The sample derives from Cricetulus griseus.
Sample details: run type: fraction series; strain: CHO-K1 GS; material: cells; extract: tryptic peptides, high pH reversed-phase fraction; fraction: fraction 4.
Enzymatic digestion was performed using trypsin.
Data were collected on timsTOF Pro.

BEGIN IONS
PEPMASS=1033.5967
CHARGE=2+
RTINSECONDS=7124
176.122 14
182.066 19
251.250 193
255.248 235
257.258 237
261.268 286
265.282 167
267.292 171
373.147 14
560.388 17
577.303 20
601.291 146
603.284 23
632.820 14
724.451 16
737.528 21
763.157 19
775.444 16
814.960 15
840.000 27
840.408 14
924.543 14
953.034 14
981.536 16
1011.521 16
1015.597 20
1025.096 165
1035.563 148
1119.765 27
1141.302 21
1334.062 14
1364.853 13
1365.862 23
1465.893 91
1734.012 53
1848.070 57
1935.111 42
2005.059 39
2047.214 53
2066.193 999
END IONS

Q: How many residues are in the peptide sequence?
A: Peptide length = 14 residues.

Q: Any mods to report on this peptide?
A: Yep: a TMTpro tag on the N-terminus and a TMTpro tag on K1.

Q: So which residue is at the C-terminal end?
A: Leucine or isoleucine, symbol L/I.

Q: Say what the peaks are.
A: y6 at 601.291; b8-H2O^2+ at 724.451; b1 at 737.528; b12^2+ at 924.543; prec-NH3^2+ at 1025.096; b5 at 1119.765; b7 at 1364.853; b8 at 1465.893; b11 at 1734.012; b12 at 1848.070; b13 at 1935.111; prec at 2066.193

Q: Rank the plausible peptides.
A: (+304.21)-K(+304.21)GILVMNTPNGNSL (confidence 99%)

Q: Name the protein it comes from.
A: D-3-phosphoglycerate dehydrogenase (Phgdh, G3HP75), residues 91 to 104.

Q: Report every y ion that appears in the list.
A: y6.

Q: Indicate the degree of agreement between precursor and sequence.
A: Against the calculated m/z of 1033.5998, the error is -3.0 ppm.

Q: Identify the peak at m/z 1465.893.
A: m/z 1465.893, ion b8, the first 8 residues (KGILVMNT), charge 1+.